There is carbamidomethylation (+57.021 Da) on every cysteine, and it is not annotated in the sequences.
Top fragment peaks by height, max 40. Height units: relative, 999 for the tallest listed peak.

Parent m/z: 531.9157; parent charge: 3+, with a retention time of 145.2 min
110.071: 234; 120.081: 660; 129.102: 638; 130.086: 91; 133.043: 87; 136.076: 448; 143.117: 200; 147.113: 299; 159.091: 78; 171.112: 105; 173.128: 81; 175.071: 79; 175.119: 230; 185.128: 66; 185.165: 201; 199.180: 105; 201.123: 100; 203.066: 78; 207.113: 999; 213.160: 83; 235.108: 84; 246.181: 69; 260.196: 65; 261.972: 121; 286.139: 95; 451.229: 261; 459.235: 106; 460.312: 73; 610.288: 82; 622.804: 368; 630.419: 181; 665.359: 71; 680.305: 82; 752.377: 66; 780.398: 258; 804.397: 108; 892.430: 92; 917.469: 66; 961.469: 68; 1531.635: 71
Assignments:
175.119	y1+ +R
610.288	y5+
780.398	y7+ +GL
917.469	y8+ +H
459.235	y8++
622.804	y11++ +PTE
680.305	y12++ +D
235.108	b2+ +SF
207.113	a2+
143.117	internal GL-CO
171.112	internal GL
173.128	internal LS-CO
175.071	internal SS
201.123	internal LS
110.071	imm(H)
120.081	imm(F)
Rank 1: SFDPTEHGLSSNFR - fairly confident
Modifications: none
Elemental formula: C69H100N20O24
Theoretical neutral mass: 1592.7219 Da
Error: +2.1 ppm
Cleavages seen: 6 of 13
Measured neutral mass: 1592.725 Da
Order not shown by the fragments: S1-F2, P4-E6, G8-L9, S10-F13

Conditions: The origin of the sample is Trichoplax sp. H2. Experimental condition: material: whole animals. The protease used was trypsin. The peptide ions were fragmented by HCD; the mass spectrometer was Q Exactive.